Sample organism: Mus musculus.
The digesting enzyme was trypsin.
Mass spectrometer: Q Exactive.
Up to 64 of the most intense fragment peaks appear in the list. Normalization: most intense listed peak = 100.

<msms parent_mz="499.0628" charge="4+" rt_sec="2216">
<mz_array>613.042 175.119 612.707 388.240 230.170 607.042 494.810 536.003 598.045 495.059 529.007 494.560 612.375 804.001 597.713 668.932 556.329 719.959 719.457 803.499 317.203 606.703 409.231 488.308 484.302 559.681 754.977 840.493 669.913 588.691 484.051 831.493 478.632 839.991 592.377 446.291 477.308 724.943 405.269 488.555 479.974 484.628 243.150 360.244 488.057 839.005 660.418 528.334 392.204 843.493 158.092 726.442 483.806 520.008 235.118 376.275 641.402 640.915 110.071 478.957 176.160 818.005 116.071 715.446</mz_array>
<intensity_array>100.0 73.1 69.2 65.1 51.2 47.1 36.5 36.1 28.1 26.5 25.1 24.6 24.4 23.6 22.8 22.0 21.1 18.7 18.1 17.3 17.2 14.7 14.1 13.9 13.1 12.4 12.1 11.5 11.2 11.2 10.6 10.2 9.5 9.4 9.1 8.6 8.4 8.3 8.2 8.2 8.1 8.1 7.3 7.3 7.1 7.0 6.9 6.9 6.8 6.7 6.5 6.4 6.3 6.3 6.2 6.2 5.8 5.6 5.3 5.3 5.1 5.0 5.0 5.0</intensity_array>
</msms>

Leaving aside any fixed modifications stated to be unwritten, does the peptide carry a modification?
Yes. Modification entry: a TMT 6/10/11-plex tag on the N-terminus, a TMT 6/10/11-plex tag on K9 and a TMT 6/10/11-plex tag on K10.

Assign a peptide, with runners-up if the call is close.
* [+229.1629]-SAPATGGVK[+229.1629]K[+229.1629]PHR (firm, 99%)

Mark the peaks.
175.12 -> y1, 388.24 -> b2, 230.17 -> intact tag, 607.04 -> b12(3+), 494.81 -> parent-NH3(4+), 536.00 -> y11(3+), 495.06 -> parent-NH3(4+) isotope, 529.01 -> b10(3+), 494.56 -> parent-H2O(4+), 804.00 -> y11(2+) isotope, 668.93 -> y8(2+), 556.33 -> b4, 719.96 -> y9(2+) isotope, 719.46 -> y9(2+), 803.50 -> y11(2+), 317.20 -> b1, 409.23 -> y3, 559.68 -> y12(3+), 754.98 -> y10(2+), 592.38 -> internal-K[+229.1629]PH, 446.29 -> y8(3+), 479.97 -> y9(3+), 360.24 -> a2, 660.42 -> y8-NH3(2+), 528.33 -> a4, 392.20 -> y3-NH3, 158.09 -> y1-NH3, 235.12 -> internal-PH, 110.07 -> immonium H

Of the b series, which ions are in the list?
b1, b2, b4, b10 and b12.

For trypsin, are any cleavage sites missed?
1 missed: after K9.

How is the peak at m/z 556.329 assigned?
m/z 556.329 is b4: the first 4 residues (SAPA), charge 1+.